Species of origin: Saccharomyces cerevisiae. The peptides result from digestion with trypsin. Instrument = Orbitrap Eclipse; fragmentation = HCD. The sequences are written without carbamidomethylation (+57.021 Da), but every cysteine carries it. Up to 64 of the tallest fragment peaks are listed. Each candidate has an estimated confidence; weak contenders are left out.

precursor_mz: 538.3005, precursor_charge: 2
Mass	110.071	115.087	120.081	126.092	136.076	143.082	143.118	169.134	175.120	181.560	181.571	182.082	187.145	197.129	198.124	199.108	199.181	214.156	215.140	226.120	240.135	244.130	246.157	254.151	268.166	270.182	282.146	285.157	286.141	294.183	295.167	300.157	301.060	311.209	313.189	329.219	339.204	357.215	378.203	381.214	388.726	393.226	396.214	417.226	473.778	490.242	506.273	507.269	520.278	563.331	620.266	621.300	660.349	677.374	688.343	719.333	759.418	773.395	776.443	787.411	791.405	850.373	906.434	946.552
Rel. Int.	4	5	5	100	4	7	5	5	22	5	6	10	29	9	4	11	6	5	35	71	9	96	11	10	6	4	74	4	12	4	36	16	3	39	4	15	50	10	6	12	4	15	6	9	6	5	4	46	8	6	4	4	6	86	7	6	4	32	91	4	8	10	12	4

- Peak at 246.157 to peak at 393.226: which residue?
  gap=147.069; residue=phenylalanine (F); residue mass=147.068

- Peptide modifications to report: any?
  Yes, list acetylation on K2 and acetylation on K4.

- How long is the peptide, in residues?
  Peptide length = 8 residues.

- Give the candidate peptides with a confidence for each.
  EK[+42.0106]VK[+42.0106]NFAR
ID confidence: 90%

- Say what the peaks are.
  y1 175.12; y2 246.16; y3 393.23; y4 507.27; y5 677.37; y6 776.44; y6^2 388.73; y7 946.55; y7^2 473.78; b2 300.16; y4-NH3 490.24; y5-NH3 660.35; y6-NH3 759.42; b2-H2O 282.15; b3-H2O 381.21; imm. F 120.08; imm. K(ac)-NH3 126.09; imm. K(ac) 143.12

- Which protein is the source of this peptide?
  Replication factor C subunit 2 (RFC2, P40348), residues 108 to 115.

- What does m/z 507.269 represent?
  It is y4 at m/z 507.269: the last 4 residues (NFAR), charge 1+.

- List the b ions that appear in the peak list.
  b2.